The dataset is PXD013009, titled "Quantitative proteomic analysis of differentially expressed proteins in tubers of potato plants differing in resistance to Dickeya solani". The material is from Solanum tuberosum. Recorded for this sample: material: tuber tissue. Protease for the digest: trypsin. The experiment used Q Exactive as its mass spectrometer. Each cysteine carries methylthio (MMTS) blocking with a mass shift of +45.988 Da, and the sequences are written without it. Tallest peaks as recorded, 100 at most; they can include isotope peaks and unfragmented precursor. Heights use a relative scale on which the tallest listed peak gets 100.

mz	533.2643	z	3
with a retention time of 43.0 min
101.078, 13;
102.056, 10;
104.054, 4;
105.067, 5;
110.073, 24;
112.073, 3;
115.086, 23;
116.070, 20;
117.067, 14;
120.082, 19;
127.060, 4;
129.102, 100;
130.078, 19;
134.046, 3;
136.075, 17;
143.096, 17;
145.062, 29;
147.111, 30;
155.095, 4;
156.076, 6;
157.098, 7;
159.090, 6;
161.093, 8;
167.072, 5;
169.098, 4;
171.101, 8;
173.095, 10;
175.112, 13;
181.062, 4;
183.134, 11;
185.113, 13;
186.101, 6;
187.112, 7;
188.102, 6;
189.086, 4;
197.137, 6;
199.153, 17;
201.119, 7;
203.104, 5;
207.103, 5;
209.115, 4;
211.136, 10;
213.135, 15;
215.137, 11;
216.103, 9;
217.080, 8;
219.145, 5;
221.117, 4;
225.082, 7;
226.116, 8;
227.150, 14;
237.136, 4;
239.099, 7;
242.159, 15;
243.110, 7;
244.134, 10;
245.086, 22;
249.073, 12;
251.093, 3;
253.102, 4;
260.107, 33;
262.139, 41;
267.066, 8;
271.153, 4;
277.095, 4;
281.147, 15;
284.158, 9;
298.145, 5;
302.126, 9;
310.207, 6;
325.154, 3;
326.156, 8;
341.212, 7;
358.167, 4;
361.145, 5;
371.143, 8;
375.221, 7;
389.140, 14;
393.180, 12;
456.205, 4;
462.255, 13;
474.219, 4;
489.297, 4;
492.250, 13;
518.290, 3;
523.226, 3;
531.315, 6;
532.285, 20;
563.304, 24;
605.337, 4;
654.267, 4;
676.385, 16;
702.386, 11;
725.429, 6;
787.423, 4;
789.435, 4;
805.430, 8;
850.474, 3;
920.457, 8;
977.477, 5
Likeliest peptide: AAQDHMKNPLVMDK (confident)
Mass error: -2.6 ppm
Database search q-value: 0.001
From protein: STI1 domain-containing protein (KY290_035441, A0ABQ7U7W9)
Residues: 553-566
Protein's organism: Solanum tuberosum
Order not shown by the fragments: A1-H5, K7-N8
Fragment ions: {"104.054": "Imm-M", "110.073": "Imm-H", "115.086": "a2", "129.102": "y1-18", "147.111": "y1", "262.139": "y2", "393.180": "y3", "492.250": "y4", "523.226": "b5", "605.337": "y5", "654.267": "b6", "702.386": "y6"}